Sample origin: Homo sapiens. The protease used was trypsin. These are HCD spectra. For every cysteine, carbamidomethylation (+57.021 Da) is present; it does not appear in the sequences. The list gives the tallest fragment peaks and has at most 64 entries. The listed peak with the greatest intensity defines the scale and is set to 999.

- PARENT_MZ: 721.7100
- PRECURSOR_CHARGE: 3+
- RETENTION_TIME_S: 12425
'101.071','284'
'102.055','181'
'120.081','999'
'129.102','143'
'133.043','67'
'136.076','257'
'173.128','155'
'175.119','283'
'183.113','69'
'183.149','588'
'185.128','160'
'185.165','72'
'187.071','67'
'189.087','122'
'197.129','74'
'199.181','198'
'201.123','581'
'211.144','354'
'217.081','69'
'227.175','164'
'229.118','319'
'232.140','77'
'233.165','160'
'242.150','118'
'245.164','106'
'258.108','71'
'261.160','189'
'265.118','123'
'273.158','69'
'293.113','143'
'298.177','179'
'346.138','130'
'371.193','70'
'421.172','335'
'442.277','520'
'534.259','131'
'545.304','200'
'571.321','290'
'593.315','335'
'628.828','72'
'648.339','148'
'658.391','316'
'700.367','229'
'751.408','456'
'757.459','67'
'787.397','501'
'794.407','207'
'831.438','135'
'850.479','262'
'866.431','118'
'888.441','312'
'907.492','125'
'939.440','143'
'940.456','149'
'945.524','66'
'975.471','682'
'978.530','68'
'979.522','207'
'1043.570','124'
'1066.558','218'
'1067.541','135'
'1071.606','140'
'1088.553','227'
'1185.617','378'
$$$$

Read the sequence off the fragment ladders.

The precursor at m/z 721.7100 with charge 3+ has a neutral mass of 2162.108 Da.

Starting from water plus a proton (19.018), the y series reads from the C-terminus:
y1 175.119: +156.101 = R
y2 232.140: +57.021 = G
y4 442.277: +210.137 = a gap (could be L/I + P, in either order)
y5 571.321: +129.044 = E
y6 700.367: +129.046 = E
y7 787.397: +87.030 = S
y8 888.441: +101.044 = T
y9 975.471: +87.030 = S
y10 1088.553: +113.082 = L/I
y11 1185.617: +97.064 = P
Interval from the last y ion to the full peptide (MH+): 977.50 = an open gap

We read the b series from the N-terminus, starting from a proton (1.007):
b2 293.113: +292.106 = a gap (could be E + Y, in either order)
b3 421.172: +128.059 = Q
b4 534.259: +113.087 = L/I
b6 794.407: +260.148 = a gap (could be F + L/I, in either order)
b7 907.492: +113.085 = L/I
b8 978.530: +71.038 = A

Sequence with mass gaps: [gap 292.106]QL[gap 260.148]LAPLSTSEE[gap 210.137]GR. Leu and Ile weigh the same, so both are written L.

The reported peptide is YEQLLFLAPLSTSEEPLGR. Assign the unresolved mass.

YE weighs 292.106, for the gap of 292.106.
LF weighs 260.152, for the gap of 260.148.
PL weighs 210.137, for the gap of 210.137.
The peptide's calculated mass is 2162.126 Da.

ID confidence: 0.90
Matched peaks: Q immonium (101.071), E immonium (102.055), F immonium (120.081), Y immonium (136.076), internal LS-CO (173.128), y(1) (175.119), internal LS-H2O (183.113), internal PL-CO (183.149), internal LA (185.128), internal ST (189.087), internal LL-CO (199.181), internal LS (201.123), internal PL (211.144), internal SE (217.081), internal LL (227.175), y(2) (232.140), internal LF-CO (233.165), internal QL (242.150), internal EQ (258.108), internal LF (261.160), a(2) (265.118), b(2) (293.113), internal PLS (298.177), internal EQL (371.193), b(3) (421.172), y(4) (442.277), b(4) (534.259), y(5) (571.321), y(11) 2+ (593.315), y(12) 2+ (628.828), y(6) (700.367), y(7) (787.397), b(6) (794.407), y(8) (888.441), b(7) (907.492), y(9) (975.471), b(8) (978.530), y(10) (1088.553), y(11) (1185.617)
Probable co-eluting peptide: DIFSEVGSVVSFR (2+), giving b(2) (229.118), y(7) (751.408), y(8) (850.479), y(9) (979.522), y(10) (1066.558)